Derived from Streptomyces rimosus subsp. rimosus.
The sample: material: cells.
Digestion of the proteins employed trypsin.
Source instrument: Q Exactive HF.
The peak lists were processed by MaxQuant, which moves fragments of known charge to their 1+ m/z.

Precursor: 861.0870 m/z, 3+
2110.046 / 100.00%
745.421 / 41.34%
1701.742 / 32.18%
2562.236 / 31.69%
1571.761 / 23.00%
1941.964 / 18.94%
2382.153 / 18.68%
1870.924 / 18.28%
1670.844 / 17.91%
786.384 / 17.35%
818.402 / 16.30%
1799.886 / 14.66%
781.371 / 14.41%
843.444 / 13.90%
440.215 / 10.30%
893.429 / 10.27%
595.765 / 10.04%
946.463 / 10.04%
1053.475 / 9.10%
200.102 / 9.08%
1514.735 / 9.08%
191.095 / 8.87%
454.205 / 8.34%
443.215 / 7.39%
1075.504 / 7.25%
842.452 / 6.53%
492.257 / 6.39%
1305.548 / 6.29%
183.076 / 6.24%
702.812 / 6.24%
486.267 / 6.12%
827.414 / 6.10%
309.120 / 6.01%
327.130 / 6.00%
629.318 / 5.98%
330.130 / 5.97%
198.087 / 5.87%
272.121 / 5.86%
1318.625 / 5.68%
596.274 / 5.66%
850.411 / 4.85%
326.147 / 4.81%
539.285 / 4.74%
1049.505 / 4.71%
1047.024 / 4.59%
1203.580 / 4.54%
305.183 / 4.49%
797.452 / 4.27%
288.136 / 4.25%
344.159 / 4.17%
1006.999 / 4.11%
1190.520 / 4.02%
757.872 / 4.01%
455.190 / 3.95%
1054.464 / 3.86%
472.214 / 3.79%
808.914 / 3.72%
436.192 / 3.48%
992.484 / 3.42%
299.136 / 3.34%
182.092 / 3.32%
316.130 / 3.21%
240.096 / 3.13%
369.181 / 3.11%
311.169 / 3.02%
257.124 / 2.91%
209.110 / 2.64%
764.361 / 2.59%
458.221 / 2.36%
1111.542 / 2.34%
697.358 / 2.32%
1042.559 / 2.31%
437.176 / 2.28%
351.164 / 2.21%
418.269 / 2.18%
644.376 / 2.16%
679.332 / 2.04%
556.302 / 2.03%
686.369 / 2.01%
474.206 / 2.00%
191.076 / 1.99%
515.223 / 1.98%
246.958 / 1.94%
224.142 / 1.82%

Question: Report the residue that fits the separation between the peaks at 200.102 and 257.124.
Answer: The residue mass of glycine (G) is 57.021, which matches the gap of 57.022.

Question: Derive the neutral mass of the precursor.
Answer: That works out to 2580.239 Da: (m/z − 1.00728) × 3.

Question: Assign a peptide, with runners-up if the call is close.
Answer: QAGSQPAAAEVGPVDKEQGSTSPVDR, very high

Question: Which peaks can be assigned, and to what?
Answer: 486.267: y4, 818.402: y8, 946.463: y9, 1075.504: y10, 1203.580: y11, 1318.625: y12, 1514.735: y14, 757.872: y14++, 1571.761: y15, 786.384: y15++, 1670.844: y16, 1799.886: y17, 1870.924: y18, 1941.964: y19, 1006.999: y20++, 2110.046: y21, 2382.153: y24, 200.102: b2, 257.124: b3, 344.159: b4, 472.214: b5, 827.414: y16-NH3++, 1047.024: y21-NH3++, 182.092: b2-H2O, 183.076: b2-NH3, 240.096: b3-NH3, 326.147: b4-H2O, 327.130: b4-NH3, 454.205: b5-H2O, 455.190: b5-NH3, 764.361: b9-H2O, 992.484: b11-H2O, 1049.505: b12-H2O, 311.169: int PAAA, 440.215: int PAAAE, 539.285: int PAAAEV

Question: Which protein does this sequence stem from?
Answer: Bacterial regulatory protein, LuxR family (SRIMR7_29240, A0ABY3Z9N6), residues 237 to 262.

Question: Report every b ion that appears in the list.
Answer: b2, b3, b4 and b5.

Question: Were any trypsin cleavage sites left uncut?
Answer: 1 (after K16).

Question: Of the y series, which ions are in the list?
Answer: y4, y8, y9, y10, y11, y12, y14, y15, y16, y17, y18, y19, y20, y21 and y24.